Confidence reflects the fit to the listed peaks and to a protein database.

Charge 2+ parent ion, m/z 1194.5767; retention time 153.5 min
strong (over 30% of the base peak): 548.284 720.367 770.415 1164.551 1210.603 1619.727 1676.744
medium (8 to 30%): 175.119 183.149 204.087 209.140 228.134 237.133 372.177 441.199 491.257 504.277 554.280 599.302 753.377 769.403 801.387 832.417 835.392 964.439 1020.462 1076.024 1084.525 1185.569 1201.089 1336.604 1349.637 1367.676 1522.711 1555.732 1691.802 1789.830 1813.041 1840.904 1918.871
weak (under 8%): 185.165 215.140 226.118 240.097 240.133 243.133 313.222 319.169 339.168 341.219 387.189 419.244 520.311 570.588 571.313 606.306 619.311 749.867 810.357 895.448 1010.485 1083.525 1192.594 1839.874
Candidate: AGVLEELGPWGDSLEDTGAATGSR
Assignment confidence: fairly high
Elemental formula: C101H158N28O39 | Matched intensity: 47% | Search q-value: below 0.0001 | Protein match: AHNAK nucleoprotein 2 (AHNAK2, A0A5F7ZVU6) | Observed mass: 2387.139 Da
Interpreted peaks: [(175.119, "y(1)"), (215.140, "internal LE-CO"), (228.134, "b(3)"), (243.133, "internal LE"), (313.222, "a(4)"), (319.169, "y(3)"), (341.219, "b(4)"), (372.177, "internal LEE"), (491.257, "y(5)"), (599.302, "b(6)"), (619.311, "y(7)"), (720.367, "y(8)"), (769.403, "b(8)"), (810.357, "y(16)++"), (835.392, "y(9)"), (964.439, "y(10)"), (1164.551, "y(12)"), (1185.569, "prec-H2O++"), (1336.604, "y(14)"), (1619.727, "y(16)"), (1676.744, "y(17)"), (1789.830, "y(18)"), (1918.871, "y(19)")]

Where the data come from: Organisms in this study: Macaca mulatta and Rattus norvegicus. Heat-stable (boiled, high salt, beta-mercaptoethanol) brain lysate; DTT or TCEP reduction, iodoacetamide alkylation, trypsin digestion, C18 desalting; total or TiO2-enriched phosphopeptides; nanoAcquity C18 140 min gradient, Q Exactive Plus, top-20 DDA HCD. Experimental condition: material: dorsolateral prefrontal cortex; time: 25.3 years of age; age group: aged; extract: heat-stable fraction, total lysate (unenriched). The peptides come from proteins digested with trypsin.